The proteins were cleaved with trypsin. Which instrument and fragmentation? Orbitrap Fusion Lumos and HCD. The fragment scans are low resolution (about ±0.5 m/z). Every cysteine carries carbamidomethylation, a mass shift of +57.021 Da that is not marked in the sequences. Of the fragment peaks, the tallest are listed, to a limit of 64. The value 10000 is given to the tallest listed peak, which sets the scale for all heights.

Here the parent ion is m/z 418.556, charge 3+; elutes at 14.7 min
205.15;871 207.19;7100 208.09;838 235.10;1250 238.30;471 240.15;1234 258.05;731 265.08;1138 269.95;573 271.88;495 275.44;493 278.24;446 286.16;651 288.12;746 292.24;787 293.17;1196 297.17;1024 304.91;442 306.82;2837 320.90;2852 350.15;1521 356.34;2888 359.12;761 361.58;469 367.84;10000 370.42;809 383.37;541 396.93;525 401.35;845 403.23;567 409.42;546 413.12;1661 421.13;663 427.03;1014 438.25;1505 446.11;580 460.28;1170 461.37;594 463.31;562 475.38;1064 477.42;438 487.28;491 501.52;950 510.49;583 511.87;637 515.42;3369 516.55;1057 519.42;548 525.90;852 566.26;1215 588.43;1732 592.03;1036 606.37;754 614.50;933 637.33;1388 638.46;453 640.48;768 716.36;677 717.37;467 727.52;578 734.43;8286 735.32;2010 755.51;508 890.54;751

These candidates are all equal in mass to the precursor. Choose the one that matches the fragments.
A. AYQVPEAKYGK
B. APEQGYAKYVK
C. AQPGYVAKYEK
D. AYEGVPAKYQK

D
How many b and y ions match? 7 for A, 5 for B, 3 for C and 12 for D.

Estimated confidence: 99%
Fragment annotation: {"438.25": "y3", "566.26": "y4", "637.33": "y5", "734.43": "y6", "367.84": "y6^2+", "890.54": "y8", "510.49": "y9^2+", "592.03": "y10^2+", "235.10": "b2", "421.13": "b4", "403.23": "b4-H2O", "207.19": "a2", "638.46": "y5 iso1", "735.32": "y6 iso1"}